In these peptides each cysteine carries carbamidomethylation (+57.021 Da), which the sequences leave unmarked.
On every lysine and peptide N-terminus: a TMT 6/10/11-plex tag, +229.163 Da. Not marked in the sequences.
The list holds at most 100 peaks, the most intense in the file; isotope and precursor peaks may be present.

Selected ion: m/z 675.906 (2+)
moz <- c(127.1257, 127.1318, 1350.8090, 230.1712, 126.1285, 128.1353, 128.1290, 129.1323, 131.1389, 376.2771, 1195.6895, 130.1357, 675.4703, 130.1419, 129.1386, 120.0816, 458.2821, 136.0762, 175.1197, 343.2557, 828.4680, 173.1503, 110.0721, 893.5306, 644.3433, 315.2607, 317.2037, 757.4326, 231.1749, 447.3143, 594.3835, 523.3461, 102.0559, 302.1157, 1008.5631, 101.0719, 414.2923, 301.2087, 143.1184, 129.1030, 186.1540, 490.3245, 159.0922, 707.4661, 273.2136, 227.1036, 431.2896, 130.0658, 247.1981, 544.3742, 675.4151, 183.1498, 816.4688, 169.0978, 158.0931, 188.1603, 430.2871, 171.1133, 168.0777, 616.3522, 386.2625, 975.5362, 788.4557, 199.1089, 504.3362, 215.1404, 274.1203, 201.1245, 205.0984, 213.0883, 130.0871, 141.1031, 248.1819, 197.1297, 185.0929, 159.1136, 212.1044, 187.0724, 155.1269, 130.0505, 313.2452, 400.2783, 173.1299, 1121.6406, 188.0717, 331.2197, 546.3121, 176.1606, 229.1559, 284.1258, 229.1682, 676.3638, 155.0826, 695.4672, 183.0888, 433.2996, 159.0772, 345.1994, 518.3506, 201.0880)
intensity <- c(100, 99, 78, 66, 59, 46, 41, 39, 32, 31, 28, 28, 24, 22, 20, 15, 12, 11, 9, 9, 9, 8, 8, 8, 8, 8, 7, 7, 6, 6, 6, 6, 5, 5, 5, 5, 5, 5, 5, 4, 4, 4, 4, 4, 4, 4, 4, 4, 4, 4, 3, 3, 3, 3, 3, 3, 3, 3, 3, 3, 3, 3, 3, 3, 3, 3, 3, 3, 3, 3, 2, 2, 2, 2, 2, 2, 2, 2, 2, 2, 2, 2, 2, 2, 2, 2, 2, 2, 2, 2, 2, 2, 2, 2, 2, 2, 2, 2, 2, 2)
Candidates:
  LDGELAFK - 99%
Mods: only the fixed ones; Theoretical neutral mass: 1349.7960 Da; Bonds covered: 6 of 7; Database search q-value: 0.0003; Termini: one end was not made by the enzyme
Matched peaks:
376.2771,y1
523.3461,y2
594.3835,y3
707.4661,y4
893.5306,y6
1008.5631,y7
343.2557,b1
458.2821,b2
644.3433,b4
757.4326,b5
828.4680,b6
975.5362,b7
315.2607,a1
430.2871,a2
616.3522,a4
1350.8090,p
102.0559,imm E
120.0816,imm F
230.1712,tag ion
126.1285,reporter ion
127.1257,reporter ion
127.1318,reporter ion
128.1290,reporter ion
128.1353,reporter ion
129.1323,reporter ion
129.1386,reporter ion
130.1357,reporter ion
130.1419,reporter ion
131.1389,reporter ion
231.1749,tag ion 13C

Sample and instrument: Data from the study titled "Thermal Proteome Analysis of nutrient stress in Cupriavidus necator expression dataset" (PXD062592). Origin (species): Cupriavidus necator H16. Conditions of this sample: strain: H16; material: cells. The protein sample was treated with trypsin for digestion. Data acquired on Q Exactive. The software merged each recognised isotope cluster into one peak at charge 1.